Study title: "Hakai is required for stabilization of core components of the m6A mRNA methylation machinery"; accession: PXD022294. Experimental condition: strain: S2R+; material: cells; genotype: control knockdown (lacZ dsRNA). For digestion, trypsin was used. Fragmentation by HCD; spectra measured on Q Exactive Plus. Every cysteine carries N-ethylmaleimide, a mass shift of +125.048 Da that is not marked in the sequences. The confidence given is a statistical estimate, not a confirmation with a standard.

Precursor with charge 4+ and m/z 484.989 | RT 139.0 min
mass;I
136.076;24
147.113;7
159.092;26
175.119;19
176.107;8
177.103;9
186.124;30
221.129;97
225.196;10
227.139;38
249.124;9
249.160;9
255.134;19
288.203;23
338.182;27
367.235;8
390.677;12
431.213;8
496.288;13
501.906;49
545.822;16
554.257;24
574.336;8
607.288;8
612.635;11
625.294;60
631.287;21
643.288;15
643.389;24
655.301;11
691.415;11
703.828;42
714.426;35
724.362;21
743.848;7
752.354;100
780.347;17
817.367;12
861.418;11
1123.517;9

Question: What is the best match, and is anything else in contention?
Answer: TFGKPPWFDHVASEYR
Match confidence: confident

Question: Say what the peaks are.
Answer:
y1 175.119
y2 338.182
y4 554.257
y5 625.294
y6 724.362
y7 861.418
y7^2 431.213
y9 1123.517
y10^2 655.301
y11^2 703.828
y12^2 752.354
y12^3 501.906
y15^3 612.635
b2 249.124
b10^2 607.288
y12-NH3^2 743.848
a2 221.129
int. GK 186.124
int. PPWFD 643.288
int. PPWFDH 780.347
imm. Y 136.076
imm. W 159.092

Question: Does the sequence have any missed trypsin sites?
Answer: No missed cleavages.